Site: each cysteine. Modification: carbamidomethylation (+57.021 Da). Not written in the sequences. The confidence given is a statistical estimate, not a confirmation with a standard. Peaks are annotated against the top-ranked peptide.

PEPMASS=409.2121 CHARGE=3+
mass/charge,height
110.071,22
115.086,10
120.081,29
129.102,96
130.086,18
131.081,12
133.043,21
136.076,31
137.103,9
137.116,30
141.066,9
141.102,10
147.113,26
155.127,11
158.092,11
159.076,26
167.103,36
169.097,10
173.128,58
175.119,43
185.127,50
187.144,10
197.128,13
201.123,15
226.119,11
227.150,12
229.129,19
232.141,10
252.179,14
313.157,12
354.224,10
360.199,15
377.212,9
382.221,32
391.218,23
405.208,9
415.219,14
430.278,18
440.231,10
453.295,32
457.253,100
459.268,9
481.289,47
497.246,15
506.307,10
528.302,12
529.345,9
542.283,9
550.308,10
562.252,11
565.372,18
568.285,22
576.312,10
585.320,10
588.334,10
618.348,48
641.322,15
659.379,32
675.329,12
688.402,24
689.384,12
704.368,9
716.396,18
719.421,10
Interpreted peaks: 175.119 -> y1+ +R, 232.141 -> y2+ +G, 360.199 -> y3+ +Q, 457.253 -> y4+ +P, 229.129 -> y4++, 382.221 -> b4+, 481.289 -> b5+ +V, 641.322 -> b6+ +C, 158.092 -> y1-NH3+, 440.231 -> y4-NH3+, 568.285 -> y5-NH3+, 354.224 -> a4+, 453.295 -> a5+, 133.043 -> immonium C(cam)
Proposed sequence: GRPAVCQPQGR (confidence 99%)
Modified residues: only the fixed ones | Elemental formula: C49H84N20O15S | Precursor mass error: -0.1 ppm | Bond coverage: 7 of 10 | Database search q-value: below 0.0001 | Source protein: Keratinocyte proline-rich protein (KPRP, Q5T749) | Measured neutral mass: 1224.614 Da | Residues whose order the peaks leave open: G1-A4

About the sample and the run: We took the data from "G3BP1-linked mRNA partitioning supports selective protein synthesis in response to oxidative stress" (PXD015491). The sample derives from Homo sapiens. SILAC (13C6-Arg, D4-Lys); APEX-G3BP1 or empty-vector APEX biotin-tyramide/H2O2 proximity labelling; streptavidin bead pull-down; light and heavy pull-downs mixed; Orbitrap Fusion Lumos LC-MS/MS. Experimental condition: strain: PC-3; material: cells; extract: streptavidin pull-down of APEX-biotinylated proteins; silac mix: light empty-vector APEX control and heavy APEX-G3BP1. Digestion was done with trypsin. Instrument: Orbitrap Fusion Lumos; fragmentation: HCD.